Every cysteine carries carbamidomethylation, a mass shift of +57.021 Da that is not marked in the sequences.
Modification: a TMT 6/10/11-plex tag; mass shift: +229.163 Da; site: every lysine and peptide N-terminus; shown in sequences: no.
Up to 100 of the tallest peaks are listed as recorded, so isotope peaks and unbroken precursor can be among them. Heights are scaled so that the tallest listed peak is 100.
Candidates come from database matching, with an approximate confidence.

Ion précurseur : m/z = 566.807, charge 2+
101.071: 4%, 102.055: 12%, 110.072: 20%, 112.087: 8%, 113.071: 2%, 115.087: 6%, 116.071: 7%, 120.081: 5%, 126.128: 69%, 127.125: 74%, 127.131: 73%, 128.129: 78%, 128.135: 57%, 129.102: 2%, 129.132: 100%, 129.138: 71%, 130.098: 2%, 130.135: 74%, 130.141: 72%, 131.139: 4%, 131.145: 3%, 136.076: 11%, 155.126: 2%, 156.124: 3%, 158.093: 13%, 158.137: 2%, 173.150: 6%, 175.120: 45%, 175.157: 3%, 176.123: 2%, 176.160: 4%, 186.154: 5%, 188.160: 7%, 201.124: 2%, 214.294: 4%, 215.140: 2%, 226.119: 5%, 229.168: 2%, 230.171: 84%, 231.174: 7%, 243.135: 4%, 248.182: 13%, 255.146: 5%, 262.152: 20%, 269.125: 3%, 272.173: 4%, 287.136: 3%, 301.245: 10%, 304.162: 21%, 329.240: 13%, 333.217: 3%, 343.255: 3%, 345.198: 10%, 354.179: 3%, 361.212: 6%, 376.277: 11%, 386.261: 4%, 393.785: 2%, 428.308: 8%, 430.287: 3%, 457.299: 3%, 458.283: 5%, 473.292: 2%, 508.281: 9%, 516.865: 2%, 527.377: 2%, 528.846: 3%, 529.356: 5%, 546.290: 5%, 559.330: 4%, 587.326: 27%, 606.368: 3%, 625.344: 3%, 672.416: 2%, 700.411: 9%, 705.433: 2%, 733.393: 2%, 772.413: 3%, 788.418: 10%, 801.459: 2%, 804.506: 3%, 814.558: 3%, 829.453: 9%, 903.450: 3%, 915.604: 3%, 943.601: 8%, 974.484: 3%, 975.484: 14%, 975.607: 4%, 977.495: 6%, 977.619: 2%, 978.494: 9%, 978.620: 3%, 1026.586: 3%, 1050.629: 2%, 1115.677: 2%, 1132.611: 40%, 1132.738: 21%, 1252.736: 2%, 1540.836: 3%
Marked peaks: {"175.12": "y1 +R", "304.16": "y2 +E", "546.29": "y4 +IE", "788.42": "y6 +LE", "345.20": "b1 +D", "458.28": "b2 +L", "587.33": "b3 +E", "700.41": "b4 +I", "829.45": "b5 +E", "158.09": "y1-17", "287.14": "y2-17", "430.29": "a2", "559.33": "a3", "672.42": "a4", "801.46": "a5", "1132.61": "precursor", "102.06": "immonium E", "112.09": "immonium R-17", "230.17": "cleaved tag", "126.13": "tag reporter", "127.13": "tag reporter", "127.13": "tag reporter", "128.13": "tag reporter", "128.14": "tag reporter", "129.13": "tag reporter", "129.14": "tag reporter", "130.14": "tag reporter", "130.14": "tag reporter", "131.14": "tag reporter", "131.15": "tag reporter", "176.12": "y1 13C", "231.17": "cleaved tag 13C"}
Top candidate: DLEIEER, fairly high
Modifications: only the fixed ones
Elemental formula: C45[13C]4H82N11[15N]O18
Matched intensity: 74%
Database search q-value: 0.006
Organism: Homo sapiens
Precursor neutral mass: 1131.599 Da

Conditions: Species of origin: Homo sapiens. Sample conditions: strain: iPSC line with NKX2-1 GFP and SFTPC tdTomato reporters; material: iPSC-derived alveolar epithelial type 2 cells; genotype: doxycycline-inducible KRAS G12D in AAVS1; extract: whole proteome; tmt mix: doxycycline vs vehicle. Protein digestion was performed with trypsin. Instrument for these spectra: Q Exactive HF-X. Multiply charged fragments may be listed at their singly charged m/z, since the data were charge-deconvoluted.